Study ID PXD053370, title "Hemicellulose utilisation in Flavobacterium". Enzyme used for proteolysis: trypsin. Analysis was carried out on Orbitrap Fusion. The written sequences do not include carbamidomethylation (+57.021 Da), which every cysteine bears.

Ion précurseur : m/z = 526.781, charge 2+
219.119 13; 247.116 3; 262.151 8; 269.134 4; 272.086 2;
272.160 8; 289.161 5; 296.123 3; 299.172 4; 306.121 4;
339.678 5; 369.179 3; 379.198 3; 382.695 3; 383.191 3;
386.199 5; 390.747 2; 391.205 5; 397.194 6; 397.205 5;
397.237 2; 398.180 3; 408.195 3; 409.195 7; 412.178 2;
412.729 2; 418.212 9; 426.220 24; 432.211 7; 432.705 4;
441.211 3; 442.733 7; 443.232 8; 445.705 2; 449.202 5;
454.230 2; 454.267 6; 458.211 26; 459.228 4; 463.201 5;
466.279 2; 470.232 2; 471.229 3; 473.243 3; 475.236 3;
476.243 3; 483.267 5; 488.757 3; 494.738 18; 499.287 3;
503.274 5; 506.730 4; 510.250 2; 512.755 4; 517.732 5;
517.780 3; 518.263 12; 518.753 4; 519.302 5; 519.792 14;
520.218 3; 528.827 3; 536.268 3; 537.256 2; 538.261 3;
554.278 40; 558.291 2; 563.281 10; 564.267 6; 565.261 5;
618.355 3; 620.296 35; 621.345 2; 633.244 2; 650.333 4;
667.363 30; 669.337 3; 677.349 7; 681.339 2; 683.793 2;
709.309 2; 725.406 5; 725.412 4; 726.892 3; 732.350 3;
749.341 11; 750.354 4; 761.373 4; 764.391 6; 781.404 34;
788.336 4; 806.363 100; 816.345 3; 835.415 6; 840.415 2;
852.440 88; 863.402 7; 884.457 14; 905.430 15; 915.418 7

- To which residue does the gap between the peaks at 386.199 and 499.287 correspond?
  Gap 113.088: leucine or isoleucine (L/I), residue mass 113.084.

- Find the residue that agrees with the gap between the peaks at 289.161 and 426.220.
  Delta = 137.059; match: histidine (H) (residue mass 137.059).

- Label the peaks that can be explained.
  852.440 y7
554.278 y4
781.404 y6
667.363 y5
426.220 y3
518.263 precursor-NH3++
418.212 y7-NH3++
272.160 b3
409.195 y3-NH3
835.415 y7-NH3
289.161 y2
483.267 y8++
391.205 y6++
386.199 b4
299.172 internal-IAN
650.333 y5-NH3
369.179 b4-NH3
536.268 y4-H2O
499.287 b5
517.780 precursor-H2O++
382.695 y6-NH3++
537.256 y4-NH3

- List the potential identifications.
  SIANIQHNR - 0.99
Probable second peptide in the scan: M[Oxidation]VGEGSVDSR, charge 2, m/z 526.74; its peaks: y2 262.151, y4 476.243, y5 563.281, y6 620.296, y7 749.341, y8 806.363, y9 905.430